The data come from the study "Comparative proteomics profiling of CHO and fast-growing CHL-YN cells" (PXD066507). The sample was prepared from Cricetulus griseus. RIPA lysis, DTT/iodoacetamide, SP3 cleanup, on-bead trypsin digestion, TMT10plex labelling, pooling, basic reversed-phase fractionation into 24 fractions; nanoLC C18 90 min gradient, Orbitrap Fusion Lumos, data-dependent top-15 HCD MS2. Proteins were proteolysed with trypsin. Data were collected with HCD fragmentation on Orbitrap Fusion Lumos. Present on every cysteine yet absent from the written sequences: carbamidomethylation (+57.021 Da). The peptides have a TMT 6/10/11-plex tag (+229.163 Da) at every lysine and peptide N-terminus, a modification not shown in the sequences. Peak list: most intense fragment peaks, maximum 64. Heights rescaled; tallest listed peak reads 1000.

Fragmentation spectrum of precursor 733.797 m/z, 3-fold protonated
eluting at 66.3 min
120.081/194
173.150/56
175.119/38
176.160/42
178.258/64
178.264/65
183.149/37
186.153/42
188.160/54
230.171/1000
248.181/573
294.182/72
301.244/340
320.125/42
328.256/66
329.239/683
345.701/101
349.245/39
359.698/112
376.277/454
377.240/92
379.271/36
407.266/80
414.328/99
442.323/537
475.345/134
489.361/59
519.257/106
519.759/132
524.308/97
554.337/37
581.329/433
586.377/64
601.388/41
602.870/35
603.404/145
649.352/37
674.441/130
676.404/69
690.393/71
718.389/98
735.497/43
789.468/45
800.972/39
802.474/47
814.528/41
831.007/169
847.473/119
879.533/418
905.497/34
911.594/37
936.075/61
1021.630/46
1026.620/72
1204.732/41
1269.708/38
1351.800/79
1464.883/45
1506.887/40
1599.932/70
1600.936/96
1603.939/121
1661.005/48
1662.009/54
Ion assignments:
376.28 → y1
489.36 → y2
603.40 → y3
847.47 → y5
1204.73 → y6
602.87 → y6^2+
1351.80 → y7
676.40 → y7^2+
1464.88 → y8
1661.01 → y10
831.01 → y10^2+
554.34 → y10^3+
879.53 → y11^2+
936.08 → y12^2+
329.24 → b1
442.32 → b2
735.50 → b5
586.38 → y3-NH3
301.24 → a1
414.33 → a2
294.18 → internal-PPV
407.27 → internal-LPPV
911.59 → internal-PPVIFK
120.08 → imm(F)
230.17 → intact tag
1662.01 → y10 M+1
Suggested sequence: VLPPVIFKDENLK (prob. 99%)
Mods: only the fixed ones
Chemical formula: C96[13C]12H178N19[15N]3O25
Backbone bonds with an ion: 10 of 12
Organism: Cricetulus griseus
Neutral mass: 2198.369 Da
Order not fixed by the main ion series: P4-V5, D9-E10